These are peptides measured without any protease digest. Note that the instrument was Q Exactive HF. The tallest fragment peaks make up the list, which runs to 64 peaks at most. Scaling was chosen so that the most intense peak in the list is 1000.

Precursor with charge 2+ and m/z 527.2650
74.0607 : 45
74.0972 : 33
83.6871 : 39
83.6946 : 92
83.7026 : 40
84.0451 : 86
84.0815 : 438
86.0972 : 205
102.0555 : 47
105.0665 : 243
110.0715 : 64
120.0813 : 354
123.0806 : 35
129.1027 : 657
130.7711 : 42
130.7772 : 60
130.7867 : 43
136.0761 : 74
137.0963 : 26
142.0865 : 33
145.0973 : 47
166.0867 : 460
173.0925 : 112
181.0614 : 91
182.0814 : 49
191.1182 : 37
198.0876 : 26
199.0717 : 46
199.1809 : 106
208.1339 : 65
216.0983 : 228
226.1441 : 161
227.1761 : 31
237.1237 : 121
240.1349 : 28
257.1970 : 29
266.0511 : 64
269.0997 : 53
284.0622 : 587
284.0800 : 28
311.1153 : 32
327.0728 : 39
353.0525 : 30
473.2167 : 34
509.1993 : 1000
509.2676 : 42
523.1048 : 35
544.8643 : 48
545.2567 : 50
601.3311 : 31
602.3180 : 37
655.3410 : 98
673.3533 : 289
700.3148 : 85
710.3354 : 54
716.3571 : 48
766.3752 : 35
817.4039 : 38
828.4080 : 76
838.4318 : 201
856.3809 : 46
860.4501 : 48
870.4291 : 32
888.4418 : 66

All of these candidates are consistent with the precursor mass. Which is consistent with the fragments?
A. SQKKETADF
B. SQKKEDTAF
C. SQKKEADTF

Answer: B (SQKKEDTAF). Per candidate, the matched b and y ions number 6 for A, 9 for B and 6 for C.

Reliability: 0.99
Identified fragments: {"74.0607": "T immonium", "84.0451": "E-H2O immonium", "84.0815": "K-NH3 immonium", "102.0555": "E immonium", "120.0813": "F immonium", "166.0867": "y1", "198.0876": "b2-H2O", "199.0717": "b2-NH3", "216.0983": "b2", "237.1237": "y2", "601.3311": "b5", "710.3354": "y6", "716.3571": "b6", "817.4039": "b7", "838.4318": "y7", "860.4501": "a8", "870.4291": "b8-H2O", "888.4418": "b8"}